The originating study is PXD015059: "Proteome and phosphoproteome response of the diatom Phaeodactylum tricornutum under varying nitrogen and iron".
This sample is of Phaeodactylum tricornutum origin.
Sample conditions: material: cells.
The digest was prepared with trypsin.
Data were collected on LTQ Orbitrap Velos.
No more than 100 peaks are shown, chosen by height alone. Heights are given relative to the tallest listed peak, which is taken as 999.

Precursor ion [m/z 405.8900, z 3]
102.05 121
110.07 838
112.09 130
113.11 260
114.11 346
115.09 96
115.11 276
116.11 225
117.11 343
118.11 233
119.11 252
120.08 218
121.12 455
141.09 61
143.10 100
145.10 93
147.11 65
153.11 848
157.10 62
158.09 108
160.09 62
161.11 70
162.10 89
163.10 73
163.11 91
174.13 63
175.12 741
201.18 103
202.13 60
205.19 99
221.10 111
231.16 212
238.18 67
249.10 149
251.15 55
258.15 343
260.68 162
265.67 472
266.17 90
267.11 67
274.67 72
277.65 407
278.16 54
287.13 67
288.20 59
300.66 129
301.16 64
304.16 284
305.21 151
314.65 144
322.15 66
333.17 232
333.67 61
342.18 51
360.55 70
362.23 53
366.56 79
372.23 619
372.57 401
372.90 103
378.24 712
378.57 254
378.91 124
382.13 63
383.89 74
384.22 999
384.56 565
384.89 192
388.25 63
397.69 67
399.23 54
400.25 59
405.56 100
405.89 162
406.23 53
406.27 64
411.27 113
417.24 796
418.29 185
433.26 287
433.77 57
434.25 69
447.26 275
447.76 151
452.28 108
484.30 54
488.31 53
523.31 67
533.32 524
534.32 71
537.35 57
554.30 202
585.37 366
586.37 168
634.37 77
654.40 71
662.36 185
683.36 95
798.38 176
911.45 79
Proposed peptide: [iTRAQ8plex]-IDEHIER
Reliability: 99%
Modified residues: an iTRAQ 8-plex tag on the N-terminus
Molecular formula: C45[13C]7H86N15[15N]O17
Monoisotopic mass: 1214.6562 Da
Matched intensity: 41%
Bonds covered: 6 of 6
Order taken from the database: none
What each peak is: immonium E (102.05), immonium H (110.07), immonium R-NH3 (112.09), reporter (113.11), reporter (114.11), reporter (115.11), reporter (116.11), reporter (117.11), reporter (118.11), reporter (119.11), reporter (121.12), y1-NH3 (158.09), y1 (175.12), y4^2+ (277.65), y4^2+ M+1 (278.16), y2-NH3 (287.13), y2 (304.16), cleaved tag (305.21), y5-H2O^2+ (333.17), y5-H2O^2+ M+1 (333.67), y5^2+ (342.18), prec^3+ (405.89), prec^3+ M+1 (406.23), y3 (417.24), b2 (533.32), b2 M+1 (534.32), y4 (554.30), a3 (634.37), b3 (662.36), y6 (798.38)